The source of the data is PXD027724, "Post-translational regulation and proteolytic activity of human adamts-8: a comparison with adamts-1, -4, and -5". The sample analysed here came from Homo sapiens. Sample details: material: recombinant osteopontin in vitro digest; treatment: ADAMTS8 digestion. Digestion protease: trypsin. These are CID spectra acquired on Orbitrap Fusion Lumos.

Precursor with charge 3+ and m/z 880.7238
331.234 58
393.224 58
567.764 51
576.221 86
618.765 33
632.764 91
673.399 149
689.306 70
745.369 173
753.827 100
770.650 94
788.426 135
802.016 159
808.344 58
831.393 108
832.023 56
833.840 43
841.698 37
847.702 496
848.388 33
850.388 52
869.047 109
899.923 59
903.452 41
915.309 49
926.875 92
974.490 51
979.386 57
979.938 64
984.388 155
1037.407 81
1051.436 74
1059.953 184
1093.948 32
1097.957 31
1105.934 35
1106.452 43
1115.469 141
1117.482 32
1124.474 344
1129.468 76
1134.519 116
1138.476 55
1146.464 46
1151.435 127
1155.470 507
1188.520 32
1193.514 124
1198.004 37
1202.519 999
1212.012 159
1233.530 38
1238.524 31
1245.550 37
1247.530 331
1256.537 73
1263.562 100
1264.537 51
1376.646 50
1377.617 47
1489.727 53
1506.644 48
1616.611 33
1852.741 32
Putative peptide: VHK(fo)EC(cam)C(cam)HGDLLEC(cam)ADDRADLAK 0.90
Elemental formula: C106H170N34O39S3 | Precursor error: -1.2 ppm | Intensity explained: 83% | Cleavages seen: 19 of 21 | Source protein: Albumin (ALB, P02769) | Residues: 264-285 | Taxon: Bos taurus | Order not shown by the fragments: G8-D9, R17-A18
Fragment ions:
y3: 331.234
b3: 393.224
y10++: 567.764
b9++: 576.221
b10++: 632.764
y6: 673.399
b11++: 689.306
y13++: 745.369
b12++: 753.827
y7: 788.426
y20+++: 802.016
y15++: 831.393
b13++: 833.840
y21+++: 847.702
y16++: 899.923
y8: 903.452
b15++: 926.875
y9: 974.490
b7: 979.386
y17++: 979.938
b16++: 984.388
y18-NH3++: 1051.436
y18++: 1059.953
b18++: 1097.957
y19-H2O++: 1115.469
y19++: 1124.474
y10: 1134.519
b19-H2O++: 1146.464
b9: 1151.435
b19++: 1155.470
y20-H2O++: 1193.514
y20++: 1202.519
b20++: 1212.012
b21-H2O++: 1238.524
y11-H2O: 1245.550
b21++: 1247.530
y11: 1263.562
y12: 1376.646
y13: 1489.727
b12: 1506.644
b15: 1852.741